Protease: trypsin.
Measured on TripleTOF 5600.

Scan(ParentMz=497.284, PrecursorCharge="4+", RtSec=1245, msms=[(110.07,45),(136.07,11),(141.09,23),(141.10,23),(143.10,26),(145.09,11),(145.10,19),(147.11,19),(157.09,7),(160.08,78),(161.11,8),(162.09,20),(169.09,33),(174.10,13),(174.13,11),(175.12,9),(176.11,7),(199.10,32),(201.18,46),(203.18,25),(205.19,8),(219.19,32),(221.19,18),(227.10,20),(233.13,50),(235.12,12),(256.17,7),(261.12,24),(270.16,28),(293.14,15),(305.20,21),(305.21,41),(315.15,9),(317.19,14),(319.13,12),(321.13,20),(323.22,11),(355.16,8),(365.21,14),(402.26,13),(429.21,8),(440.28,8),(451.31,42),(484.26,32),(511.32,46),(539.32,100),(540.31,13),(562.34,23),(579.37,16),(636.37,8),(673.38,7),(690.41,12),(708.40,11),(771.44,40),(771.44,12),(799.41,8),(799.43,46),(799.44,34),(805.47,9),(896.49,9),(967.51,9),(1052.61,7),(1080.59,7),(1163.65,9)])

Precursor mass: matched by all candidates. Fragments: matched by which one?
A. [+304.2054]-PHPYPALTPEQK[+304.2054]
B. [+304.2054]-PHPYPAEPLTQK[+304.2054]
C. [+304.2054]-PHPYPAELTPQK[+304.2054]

(A)
Count the b and y ions that match: 11 for A, 9 for B and 9 for C.

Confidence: confident
Ion assignments: 110.07 imm(H) | 136.07 imm(Y) | 270.16 b2^2 | 355.16 PEQ internal | 402.26 b1 | 429.21 PYPA internal | 451.31 y1 | 484.26 b6^2 | 511.32 a2 | 539.32 b2 | 562.34 y2-17 | 579.37 y2 | 636.37 b3 | 690.41 y3-18 | 708.40 y3 | 771.44 a4 | 799.44 b4 | 805.47 y4 | 896.49 b5 | 967.51 b6 | 1052.61 a7 | 1080.59 b7 | 1163.65 b8-18